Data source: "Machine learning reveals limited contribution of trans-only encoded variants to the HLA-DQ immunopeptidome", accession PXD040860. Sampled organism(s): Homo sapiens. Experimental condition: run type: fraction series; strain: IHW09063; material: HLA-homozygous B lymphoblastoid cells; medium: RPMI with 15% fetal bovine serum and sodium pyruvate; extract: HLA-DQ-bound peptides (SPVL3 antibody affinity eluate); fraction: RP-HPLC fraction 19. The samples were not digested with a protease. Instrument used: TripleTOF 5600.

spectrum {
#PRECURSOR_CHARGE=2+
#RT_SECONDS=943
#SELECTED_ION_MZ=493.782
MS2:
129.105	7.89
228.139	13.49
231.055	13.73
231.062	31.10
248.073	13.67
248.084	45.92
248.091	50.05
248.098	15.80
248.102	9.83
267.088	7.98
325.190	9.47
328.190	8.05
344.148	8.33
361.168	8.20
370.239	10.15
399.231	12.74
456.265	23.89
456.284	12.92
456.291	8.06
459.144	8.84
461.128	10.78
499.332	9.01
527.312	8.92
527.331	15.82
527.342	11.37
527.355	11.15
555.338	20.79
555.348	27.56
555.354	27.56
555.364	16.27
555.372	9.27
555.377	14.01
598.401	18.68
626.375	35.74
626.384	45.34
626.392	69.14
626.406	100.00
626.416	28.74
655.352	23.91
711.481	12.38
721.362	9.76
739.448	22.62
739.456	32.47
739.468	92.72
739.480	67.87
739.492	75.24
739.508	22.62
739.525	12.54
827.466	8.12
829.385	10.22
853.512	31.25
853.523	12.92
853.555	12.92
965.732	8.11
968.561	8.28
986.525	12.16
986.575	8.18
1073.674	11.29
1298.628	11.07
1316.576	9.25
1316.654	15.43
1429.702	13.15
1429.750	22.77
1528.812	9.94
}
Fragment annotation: 248.091 y2 +ND; 361.168 y3 +I; 456.284 b4; 555.348 b5 +V; 626.384 b6 +A; 739.468 b7 +I; 370.239 b7²⁺; 853.512 b8 +N; 231.062 y2-NH3; 344.148 y3-NH3; 325.190 b3-H2O; 527.355 a5; 711.481 a7; 328.190 int VDI
Ranking:
1. KVDIVAIND, 90%
Mods: none | Elemental formula: C43H75N11O15 | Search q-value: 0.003 | From protein: Glyceraldehyde-3-phosphate dehydrogenase (GAPDH, P04406) | Precursor neutral mass: 985.549 Da | Order not fixed by the main ion series: K1-I4